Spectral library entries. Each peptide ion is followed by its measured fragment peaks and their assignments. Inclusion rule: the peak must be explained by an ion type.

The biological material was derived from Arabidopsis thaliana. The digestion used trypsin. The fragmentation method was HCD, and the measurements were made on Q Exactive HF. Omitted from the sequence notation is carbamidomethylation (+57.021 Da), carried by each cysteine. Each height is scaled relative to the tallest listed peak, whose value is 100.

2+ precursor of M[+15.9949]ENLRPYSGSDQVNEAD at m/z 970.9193
134.045 16 y1
277.087 20 b2
315.131 56 int. NEA
316.114 19 y3-H2O
448.171 23 y4
504.207 15 b4
660.317 100 b5
747.344 21 b13^2+
920.428 21 b7
1007.463 18 b8
1394.586 17 b12
1493.652 31 b13
Match probability: 0.99

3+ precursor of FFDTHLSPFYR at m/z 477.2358
110.072 14 imm. H
120.081 100 imm. F
136.076 3 imm. Y
175.119 6 y1
223.155 2 int. HL-CO
239.114 7 int. TH
251.150 4 int. HL
263.103 1 int. FD
267.149 16 a2
291.659 1 y4^2+
295.146 2 b2
336.132 1 int. DTH-H2O
338.182 4 y2
354.140 9 int. DTH
460.243 5 y7^2+
467.227 3 int. DTHL
485.249 2 y3
501.209 4 int. FDTH
510.768 3 y8^2+
568.282 4 y9^2+
582.303 18 y4
641.817 5 y10^2+
651.323 1 y5-H2O
669.336 25 y5
782.418 16 y6
919.486 1 y7
Match probability: 0.99

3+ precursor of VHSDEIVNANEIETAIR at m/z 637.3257
102.055 11 imm. E
110.072 11 imm. H
158.092 12 y1-NH3
175.119 30 y1
186.087 20 int. NA
214.118 17 int. VN
237.135 29 b2
244.092 14 int. NE
288.203 13 y2
359.240 13 y3
460.288 56 y4
483.238 12 b9^2+
568.236 35 b5
571.321 14 y5-H2O
604.783 10 b11^2+
653.325 12 a6
681.320 100 b6
702.415 77 y6
780.390 49 b7
831.455 33 y7
894.435 23 b8
945.501 36 y8
965.470 15 b9
1016.537 14 y9
1130.578 14 y10
1208.548 10 b11
Match probability: 0.99